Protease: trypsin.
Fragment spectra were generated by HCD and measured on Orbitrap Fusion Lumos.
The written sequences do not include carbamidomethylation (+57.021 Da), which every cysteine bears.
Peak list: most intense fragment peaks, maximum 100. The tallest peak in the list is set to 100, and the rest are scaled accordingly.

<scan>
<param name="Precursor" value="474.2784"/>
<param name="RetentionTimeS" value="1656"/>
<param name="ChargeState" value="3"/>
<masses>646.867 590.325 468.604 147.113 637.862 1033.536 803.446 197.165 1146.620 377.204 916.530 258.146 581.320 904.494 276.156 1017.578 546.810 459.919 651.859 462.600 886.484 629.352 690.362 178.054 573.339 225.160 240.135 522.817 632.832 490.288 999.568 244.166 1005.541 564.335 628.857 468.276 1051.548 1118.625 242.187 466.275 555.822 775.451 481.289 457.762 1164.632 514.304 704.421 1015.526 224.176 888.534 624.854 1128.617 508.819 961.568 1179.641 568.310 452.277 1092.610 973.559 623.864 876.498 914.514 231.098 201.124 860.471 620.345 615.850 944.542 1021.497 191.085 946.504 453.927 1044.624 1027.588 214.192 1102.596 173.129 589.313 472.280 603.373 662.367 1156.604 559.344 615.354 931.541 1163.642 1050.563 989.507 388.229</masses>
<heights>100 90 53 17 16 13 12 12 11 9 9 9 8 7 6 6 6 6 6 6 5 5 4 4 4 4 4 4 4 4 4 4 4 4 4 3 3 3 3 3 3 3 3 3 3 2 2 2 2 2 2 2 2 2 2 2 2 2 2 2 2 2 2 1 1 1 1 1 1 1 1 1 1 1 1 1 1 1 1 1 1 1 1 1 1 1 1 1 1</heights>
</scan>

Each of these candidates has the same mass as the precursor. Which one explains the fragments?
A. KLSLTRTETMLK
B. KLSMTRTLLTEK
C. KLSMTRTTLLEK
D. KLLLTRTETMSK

B
b and y ions matched in the spectrum: 9 for A, 20 for B, 14 for C and 6 for D.

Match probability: 0.99
Peak assignments:
ion	m/z
y1	147.113
int LS-CO	173.129
int LS	201.124
a2	214.192
b2-H2O	224.176
b2-NH3	225.160
int TE	231.098
b2	242.187
y2-H2O	258.146
y2	276.156
y3	377.204
b8-NH3 2+	457.762
b8 2+	466.275
precursor-H2O 3+	468.276
precursor-NH3 3+	468.604
y4-H2O	472.280
y8 2+	481.289
y4	490.288
b9-NH3 2+	514.304
b9 2+	522.817
y9 2+	546.810
b10-H2O 2+	564.335
b10 2+	573.339
y10-H2O 2+	581.320
y10 2+	590.325
y5	603.373
b11-H2O 2+	628.857
b11-NH3 2+	629.352
b11 2+	637.862
y11 2+	646.867
y6	704.421
b8-NH3	914.514
b8	931.541
y8-NH3	944.542
y8	961.568
b9	1044.624
y9	1092.610
y10	1179.641